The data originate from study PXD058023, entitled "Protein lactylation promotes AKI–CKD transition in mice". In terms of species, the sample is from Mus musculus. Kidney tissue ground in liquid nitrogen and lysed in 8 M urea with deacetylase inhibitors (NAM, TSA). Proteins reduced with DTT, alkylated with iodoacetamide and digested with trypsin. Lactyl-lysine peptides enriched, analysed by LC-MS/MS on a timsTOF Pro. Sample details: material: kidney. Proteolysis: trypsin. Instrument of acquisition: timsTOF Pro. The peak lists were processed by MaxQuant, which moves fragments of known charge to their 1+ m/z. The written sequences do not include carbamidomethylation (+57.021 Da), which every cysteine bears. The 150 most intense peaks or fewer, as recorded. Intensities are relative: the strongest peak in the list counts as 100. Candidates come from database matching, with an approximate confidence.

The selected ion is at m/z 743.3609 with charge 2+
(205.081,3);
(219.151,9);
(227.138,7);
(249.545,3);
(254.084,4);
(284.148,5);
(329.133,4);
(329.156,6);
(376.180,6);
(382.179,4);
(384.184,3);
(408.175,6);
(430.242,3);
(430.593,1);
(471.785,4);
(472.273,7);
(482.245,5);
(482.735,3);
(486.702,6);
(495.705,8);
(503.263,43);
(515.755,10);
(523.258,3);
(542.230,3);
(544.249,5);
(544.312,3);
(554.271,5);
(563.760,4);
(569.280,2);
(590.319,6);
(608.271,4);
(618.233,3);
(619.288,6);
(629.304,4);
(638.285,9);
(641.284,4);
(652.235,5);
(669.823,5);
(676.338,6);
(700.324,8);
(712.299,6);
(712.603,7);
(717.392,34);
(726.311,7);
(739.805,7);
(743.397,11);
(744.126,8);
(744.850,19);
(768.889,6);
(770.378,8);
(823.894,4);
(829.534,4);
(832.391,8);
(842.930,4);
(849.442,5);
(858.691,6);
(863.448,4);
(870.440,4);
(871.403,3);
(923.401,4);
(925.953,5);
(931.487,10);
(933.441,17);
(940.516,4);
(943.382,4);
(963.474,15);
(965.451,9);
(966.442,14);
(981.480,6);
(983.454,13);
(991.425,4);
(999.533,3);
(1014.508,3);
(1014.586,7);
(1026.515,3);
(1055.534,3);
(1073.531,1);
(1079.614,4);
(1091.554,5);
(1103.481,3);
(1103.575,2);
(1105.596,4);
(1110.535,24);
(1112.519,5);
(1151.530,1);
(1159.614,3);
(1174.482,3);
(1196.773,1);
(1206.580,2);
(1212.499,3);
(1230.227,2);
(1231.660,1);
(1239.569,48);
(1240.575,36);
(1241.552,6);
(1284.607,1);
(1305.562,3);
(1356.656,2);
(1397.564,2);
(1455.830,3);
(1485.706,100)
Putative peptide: FVEFDMK[hydroxyisobutyryl]PVCK (prob. 90%)
Explained intensity: 48%
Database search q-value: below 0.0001
Precursor neutral mass: 1484.707 Da
Order taken from the database: P8-K11
Annotated peaks:
mz,ion
219.151,a2+
376.180,b3+
482.245,y7++
503.263,y4+
523.258,b4+
608.271,internal FDMK[hydroxyisobutyryl]
638.285,b5+
669.823,y10++
717.392,y5+
963.474,y7+
965.451,b7-H2O+
966.442,b7-NH3+
983.454,b7+
1110.535,y8+
1239.569,y9+
1240.575,y9+ M+1
1485.706,precursor+